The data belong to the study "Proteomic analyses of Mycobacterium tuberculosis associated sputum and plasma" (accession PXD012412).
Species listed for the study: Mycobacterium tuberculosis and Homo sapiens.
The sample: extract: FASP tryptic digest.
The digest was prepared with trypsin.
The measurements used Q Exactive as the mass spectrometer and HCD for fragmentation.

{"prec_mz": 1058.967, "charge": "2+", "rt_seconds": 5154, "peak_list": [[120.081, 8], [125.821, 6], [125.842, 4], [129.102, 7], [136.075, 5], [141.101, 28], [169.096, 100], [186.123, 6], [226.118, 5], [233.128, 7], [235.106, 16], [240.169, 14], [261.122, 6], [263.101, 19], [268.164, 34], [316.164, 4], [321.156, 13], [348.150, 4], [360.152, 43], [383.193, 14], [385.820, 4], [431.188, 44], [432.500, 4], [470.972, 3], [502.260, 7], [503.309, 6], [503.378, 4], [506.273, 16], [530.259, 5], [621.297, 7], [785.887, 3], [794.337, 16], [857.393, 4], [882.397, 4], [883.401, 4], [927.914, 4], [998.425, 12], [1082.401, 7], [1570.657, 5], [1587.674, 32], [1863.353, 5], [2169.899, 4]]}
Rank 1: DFPAVPYSGWDFNDGKC[Propionamide]K
Match confidence: 40%
Alternatives: something unlisted, probability 60%
What each peak is: y2 321.156 | y4 506.273 | y5 621.297 | y7 882.397 | y13 1587.674 | y13++ 794.337 | y16++ 927.914 | b2 263.101 | b3 360.152 | b4 431.188 | b5 530.259 | y1-H2O 129.102 | y13-NH3 1570.657 | a2 235.106 | a5 502.260 | PA-CO internal 141.101 | PA internal 169.096 | GK internal 186.123 | PY-CO internal 233.128 | PY internal 261.122 | PAV internal 268.164 | FPA internal 316.164 | PYS internal 348.150 | immonium F 120.081 | immonium Y 136.075 | y7 13C 883.401